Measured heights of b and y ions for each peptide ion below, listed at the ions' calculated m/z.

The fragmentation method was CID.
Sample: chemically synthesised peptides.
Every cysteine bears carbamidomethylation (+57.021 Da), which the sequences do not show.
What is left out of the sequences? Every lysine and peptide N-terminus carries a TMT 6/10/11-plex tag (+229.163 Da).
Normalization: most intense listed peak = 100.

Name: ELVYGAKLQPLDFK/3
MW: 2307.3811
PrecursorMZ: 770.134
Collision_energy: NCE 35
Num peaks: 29
359.21 10 b1
376.28 9 y1
472.30 12 b2
523.34 42 y2
571.37 15 b3
610.38 26 b7++
638.37 8 y3
666.92 14 b8++
723.96 3 y8++
730.95 100 b9++
734.43 12 b4
751.46 10 y4
759.48 1 y9++
779.47 3 b10++
787.99 12 y10++
791.45 4 b5
836.02 8 b11++
848.51 51 y5
862.49 5 b6
869.52 13 y11++
893.53 64 b12++
919.05 16 y12++
967.06 4 b13++
975.60 17 y13++
976.57 9 y6
1089.65 6 y7
1219.75 2 b7
1332.83 2 b8
1460.89 3 b9

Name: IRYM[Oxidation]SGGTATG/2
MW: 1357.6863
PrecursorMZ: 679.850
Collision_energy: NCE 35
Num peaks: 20
248.12 1 y3
343.25 4 b1
406.19 1 y5
448.75 2 b5++
477.26 3 b6++
499.36 7 b2
505.77 3 b7++
550.25 4 y7
556.29 29 b8++
591.81 86 b9++
642.33 100 b10++
662.42 16 b3
809.45 3 b4
860.35 2 y9
896.49 2 b5
953.51 4 b6
1010.53 4 b7
1016.45 4 y10
1111.58 6 b8
1182.61 11 b9

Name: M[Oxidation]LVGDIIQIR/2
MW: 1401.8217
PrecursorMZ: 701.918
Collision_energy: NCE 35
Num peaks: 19
288.20 4 y2
377.21 23 b1
416.26 51 y3
457.28 14 y8++
490.29 4 b2
513.82 4 y9++
529.35 65 y4
589.36 11 b3
642.43 100 y5
646.38 4 b4
757.46 1 y6
761.41 66 b5
814.48 3 y7
874.49 66 b6
913.55 9 y8
987.57 76 b7
1026.63 7 y9
1115.63 15 b8
1228.72 22 b9

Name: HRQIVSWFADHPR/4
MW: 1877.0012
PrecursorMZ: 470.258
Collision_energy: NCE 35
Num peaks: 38
175.12 8 y1
205.12 13 y3++
248.13 14 y6+++
255.50 4 b4+++
262.17 9 b2++
272.17 30 y2
288.52 1 b5+++
298.15 8 y5++
317.53 3 b6+++
326.20 3 b3++
367.23 6 b1
371.69 9 y6++
372.19 5 y9+++
379.56 8 b7+++
382.74 4 b4++
409.23 34 y3
409.88 8 y10+++
428.58 5 b8+++
432.27 20 b5++
452.26 12 b9+++
464.72 11 y7++
475.79 11 b6++
490.60 3 b10+++
504.60 10 y12+++
508.24 5 y8++
524.26 38 y4
536.29 24 b11+++
557.78 3 y9++
568.64 13 b12+++
568.83 100 b7++
595.29 41 y5
614.32 4 y10++
642.36 39 b8++
651.39 1 b3
678.35 15 y11++
735.40 27 b10++
742.36 5 y6
803.93 1 b11++

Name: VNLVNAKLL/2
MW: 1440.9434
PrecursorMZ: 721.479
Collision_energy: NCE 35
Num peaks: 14
329.24 23 b1
443.28 29 b2
556.37 35 b3
557.36 6 y8++
599.39 89 b7++
602.44 15 y3
655.43 100 b4
673.48 18 y4
769.48 18 b5
787.52 47 y5
840.51 14 b6
886.59 39 y6
999.68 16 y7
1113.72 56 y8

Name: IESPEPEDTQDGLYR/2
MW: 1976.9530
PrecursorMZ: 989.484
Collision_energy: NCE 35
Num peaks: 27
338.18 2 y2
343.25 12 b1
472.30 36 b2
508.29 94 y4
559.33 25 b3
597.28 1 y10++
623.31 4 y5
656.38 2 b4
710.32 2 y12++
751.37 2 y6
785.42 57 b5
852.42 100 y7
882.48 1 b6
967.45 25 y8
1011.52 12 b7
1126.55 83 b8
1193.54 57 y10
1227.59 3 b9
1322.59 4 y11
1355.65 5 b10
1419.64 45 y12
1470.68 91 b11
1506.67 38 y13
1527.70 2 b12
1635.71 20 y14
1640.79 7 b13
1803.85 10 b14

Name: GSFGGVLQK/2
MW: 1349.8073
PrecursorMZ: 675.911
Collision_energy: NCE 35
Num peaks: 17
287.19 18 b1
374.22 38 b2
376.28 80 y1
489.30 2 y7++
504.33 67 y2
521.29 38 b3
578.31 32 b4
617.42 100 y3
635.34 50 b5
716.49 19 y4
734.40 97 b6
773.51 34 y5
830.53 76 y6
847.49 73 b7
975.55 66 b8
977.60 42 y7
1064.63 24 y8

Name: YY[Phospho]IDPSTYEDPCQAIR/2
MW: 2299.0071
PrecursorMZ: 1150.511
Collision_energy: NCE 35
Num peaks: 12
393.23 2 b1
636.26 3 b2
744.38 79 y6
749.35 5 b3
859.41 4 y7
864.37 100 b4
988.45 2 y8
1252.56 1 y10
1436.65 59 y12
1441.61 4 b9
1551.67 2 y13
1556.64 34 b10

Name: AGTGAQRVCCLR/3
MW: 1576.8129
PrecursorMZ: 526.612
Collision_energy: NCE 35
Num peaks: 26
175.12 22 y1
224.62 2 y3++
288.20 9 y2
301.21 12 b1
304.64 8 y4++
354.17 5 y5++
358.23 7 b2
432.22 12 y6++
436.25 50 b7++
448.23 21 y3
459.28 18 b3
485.79 21 b8++
496.25 100 y7++
516.30 67 b4
531.77 1 y8++
560.28 18 y9++
565.80 43 b9++
587.34 55 b5
608.26 62 y4
610.80 11 y10++
639.31 24 y11++
645.82 95 b10++
702.36 73 b11++
707.33 46 y5
715.39 13 b6
991.49 1 y7

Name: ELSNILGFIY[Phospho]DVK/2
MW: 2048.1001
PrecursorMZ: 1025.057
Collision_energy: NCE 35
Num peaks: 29
359.21 16 b1
376.28 46 y1
472.30 18 b2
475.34 81 y2
559.33 12 b3
590.37 10 y3
632.33 27 y8++
673.37 47 b4
688.88 2 y9++
745.90 81 y10++
786.46 73 b5
789.41 8 y11++
833.40 25 y4
845.95 7 y12++
899.54 93 b6
946.48 50 y5
956.56 41 b7
1093.55 22 y6
1103.63 32 b8
1150.57 100 y7
1216.71 27 b9
1263.66 50 y8
1376.74 16 y9
1459.74 9 b10
1490.79 12 y10
1574.77 54 b11
1577.82 19 y11
1673.84 22 b12
1690.90 9 y12